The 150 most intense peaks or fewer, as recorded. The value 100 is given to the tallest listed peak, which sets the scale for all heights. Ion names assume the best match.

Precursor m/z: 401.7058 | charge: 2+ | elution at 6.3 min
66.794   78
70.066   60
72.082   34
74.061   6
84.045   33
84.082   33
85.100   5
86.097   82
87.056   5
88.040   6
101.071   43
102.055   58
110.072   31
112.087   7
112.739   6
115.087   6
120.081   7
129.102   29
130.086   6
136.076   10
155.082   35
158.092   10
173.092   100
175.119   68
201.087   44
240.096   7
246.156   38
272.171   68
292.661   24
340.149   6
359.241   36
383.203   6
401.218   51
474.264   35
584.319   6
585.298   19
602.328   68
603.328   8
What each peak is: 175.119 y1+ +R | 246.156 y2+ +A | 359.241 y3+ +L | 474.264 y4+ +D | 602.328 y5+ +Q | 201.087 b2+ +AE | 158.092 y1-NH3+ | 584.319 y5-H2O+ | 585.298 y5-NH3+ | 292.661 y5-H2O++ | 173.092 a2+ | 84.045 E-H2O immonium | 86.097 L/I immonium | 88.040 D immonium | 101.071 Q immonium | 102.055 E immonium | 112.087 R-NH3 immonium | 603.328 y5+ isotope
Proposed peptides:
- AEQDLAR [0.99]
PTMs: none
Theoretical neutral mass: 801.3981 Da
Precursor mass error: -1.3 ppm
Explained intensity: 58%
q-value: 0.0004
Protein match: Outer membrane efflux protein domain protein (MXAN_6487, Q1CYB4)
Protein positions: 187-193
Measured neutral mass: 801.397 Da

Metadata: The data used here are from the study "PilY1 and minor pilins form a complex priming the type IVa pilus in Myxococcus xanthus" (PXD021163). The sample was obtained from Myxococcus xanthus DK 1622. Protease: trypsin. The experiment used Q Exactive as its mass spectrometer.